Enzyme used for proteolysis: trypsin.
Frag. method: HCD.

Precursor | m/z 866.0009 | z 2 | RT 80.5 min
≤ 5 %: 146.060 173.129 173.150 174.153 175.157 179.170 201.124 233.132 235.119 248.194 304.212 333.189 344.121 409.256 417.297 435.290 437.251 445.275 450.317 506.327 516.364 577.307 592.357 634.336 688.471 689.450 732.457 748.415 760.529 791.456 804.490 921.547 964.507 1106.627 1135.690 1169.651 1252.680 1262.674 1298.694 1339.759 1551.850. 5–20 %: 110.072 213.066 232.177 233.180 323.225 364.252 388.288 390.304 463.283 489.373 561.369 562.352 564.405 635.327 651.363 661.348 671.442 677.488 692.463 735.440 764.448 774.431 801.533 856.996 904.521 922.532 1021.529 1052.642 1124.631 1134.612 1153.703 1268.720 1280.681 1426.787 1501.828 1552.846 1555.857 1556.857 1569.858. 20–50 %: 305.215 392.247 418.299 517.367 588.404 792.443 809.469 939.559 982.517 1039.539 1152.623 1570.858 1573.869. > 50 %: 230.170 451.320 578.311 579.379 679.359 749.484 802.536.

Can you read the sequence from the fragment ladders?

The precursor has m/z 866.0009 and charge 2+, which gives a neutral mass of 1729.987 Da.

We read the y series from the C-terminus, starting from water plus a proton (19.018):
y1 451.320: +432.302 = K(+304.21)
y2 579.379: +128.059 = Q
y3 692.463: +113.084 = L/I
y4 749.484: +57.021 = G
y5 939.559: +190.075 = W(+3.99)
y6 1052.642: +113.083 = L/I
y8 1268.720: +216.078 = tentatively D + T, or E + S, order unknown
y9 1339.759: +71.039 = A
Between the last y ion and the whole peptide (MH+): 391.24 = S with the terminal +304.21

Starting from a proton (1.007), the b series reads from the N-terminus:
b1 392.247: +391.240 = S with the terminal +304.21
b2 463.283: +71.036 = A
b3 578.311: +115.028 = D
b4 679.359: +101.048 = T
b5 792.443: +113.084 = L/I
b6 982.517: +190.074 = W(+3.99)
b7 1039.539: +57.022 = G
b8 1152.623: +113.084 = L/I
b9 1280.681: +128.058 = Q
Gap from the last b ion to MH+ - H2O: 432.30 = K(+304.21)

Matched peptide: (tmtpro)-SADTLW(kyn)GIQK(tmtpro). Calculated mass: 1729.986 Da. The mass differences alone cannot distinguish L from I.

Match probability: 0.90
Fragment matches:
ion	m/z
tag ion	305.215
a1	364.252
b1	392.247
a2	435.290
b2-H2O	445.275
y1	451.320
b2	463.283
y2-H2O	561.369
y2-NH3	562.352
b3	578.311
y2	579.379
a4	651.363
b4-H2O	661.348
b4	679.359
y3	692.463
y4-NH3	732.457
y4	749.484
a5	764.448
b5-H2O	774.431
b5	792.443
precursor-H2O 2+	856.996
y5-NH3	922.532
y5	939.559
b6-H2O	964.507
b6	982.517
b7-H2O	1021.529
b7	1039.539
y6	1052.642
a8	1124.631
b8-H2O	1134.612
y7-H2O	1135.690
b8	1152.623
a9	1252.680
b9-H2O	1262.674
y8	1268.720
b9	1280.681
y9	1339.759